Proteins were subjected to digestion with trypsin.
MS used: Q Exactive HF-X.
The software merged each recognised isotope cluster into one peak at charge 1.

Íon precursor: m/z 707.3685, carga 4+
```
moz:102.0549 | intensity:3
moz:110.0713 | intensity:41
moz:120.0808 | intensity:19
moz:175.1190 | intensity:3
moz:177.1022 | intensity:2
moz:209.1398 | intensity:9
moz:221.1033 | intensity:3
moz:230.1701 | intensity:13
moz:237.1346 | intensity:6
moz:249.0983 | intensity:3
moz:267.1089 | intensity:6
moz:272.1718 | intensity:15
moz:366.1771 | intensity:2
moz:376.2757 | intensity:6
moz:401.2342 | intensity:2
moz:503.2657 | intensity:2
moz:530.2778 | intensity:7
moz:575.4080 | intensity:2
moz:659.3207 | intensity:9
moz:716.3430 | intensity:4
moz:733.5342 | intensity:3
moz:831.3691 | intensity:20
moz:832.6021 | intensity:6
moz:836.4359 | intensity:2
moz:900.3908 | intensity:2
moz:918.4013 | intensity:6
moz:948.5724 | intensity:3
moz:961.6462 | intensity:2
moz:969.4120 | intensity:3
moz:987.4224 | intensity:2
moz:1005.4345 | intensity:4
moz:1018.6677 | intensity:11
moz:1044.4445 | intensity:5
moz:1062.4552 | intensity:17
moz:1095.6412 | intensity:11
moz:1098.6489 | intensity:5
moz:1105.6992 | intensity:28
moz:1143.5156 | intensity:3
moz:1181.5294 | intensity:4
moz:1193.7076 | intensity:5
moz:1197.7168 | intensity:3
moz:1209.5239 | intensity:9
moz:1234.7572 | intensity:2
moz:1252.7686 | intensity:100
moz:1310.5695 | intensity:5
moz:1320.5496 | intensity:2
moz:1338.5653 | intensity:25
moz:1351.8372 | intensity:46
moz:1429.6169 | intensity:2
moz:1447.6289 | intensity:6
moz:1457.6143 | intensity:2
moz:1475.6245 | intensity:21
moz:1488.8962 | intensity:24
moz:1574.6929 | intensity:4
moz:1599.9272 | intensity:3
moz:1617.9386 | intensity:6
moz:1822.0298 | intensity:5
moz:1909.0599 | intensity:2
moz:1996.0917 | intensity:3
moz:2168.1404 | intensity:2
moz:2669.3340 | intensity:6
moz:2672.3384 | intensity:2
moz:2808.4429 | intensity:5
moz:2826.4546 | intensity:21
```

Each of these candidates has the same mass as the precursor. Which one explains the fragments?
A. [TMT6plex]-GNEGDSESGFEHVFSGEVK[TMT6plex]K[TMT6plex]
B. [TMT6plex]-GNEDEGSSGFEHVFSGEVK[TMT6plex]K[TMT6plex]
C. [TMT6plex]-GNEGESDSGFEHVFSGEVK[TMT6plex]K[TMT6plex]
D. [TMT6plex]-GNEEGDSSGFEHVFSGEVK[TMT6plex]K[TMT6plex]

Candidate D, [TMT6plex]-GNEEGDSSGFEHVFSGEVK[TMT6plex]K[TMT6plex]. Totals of matched b and y ions: 21 for A, 23 for B, 22 for C and 26 for D.

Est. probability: 99%
Ions assigned:
y1 376.2757
y2 733.5342
y3 832.6021
y4 961.6462
y5 1018.6677
y6 1105.6992
y7 1252.7686
y8 1351.8372
y9 1488.8962
y10 1617.9386
y12 1822.0298
y13 1909.0599
y14 1996.0917
y16 2168.1404
b2 401.2342
b3 530.2778
b4 659.3207
b5 716.3430
b6 831.3691
b7 918.4013
b8 1005.4345
b9 1062.4552
b10 1209.5239
b11 1338.5653
b12 1475.6245
b13 1574.6929
y7-H2O 1234.7572
y10-H2O 1599.9272
b7-H2O 900.3908
b8-H2O 987.4224
b9-H2O 1044.4445
b11-H2O 1320.5496
b12-H2O 1457.6143
a10 1181.5294
a11 1310.5695
a12 1447.6289
prec 2826.4546
HV-CO internal 209.1398
HV internal 237.1346
EH-H2O internal 249.0983
EH internal 267.1089
EHV internal 366.1771
Imm-E 102.0549
Imm-H 110.0713
Imm-F 120.0808
intact tag 230.1701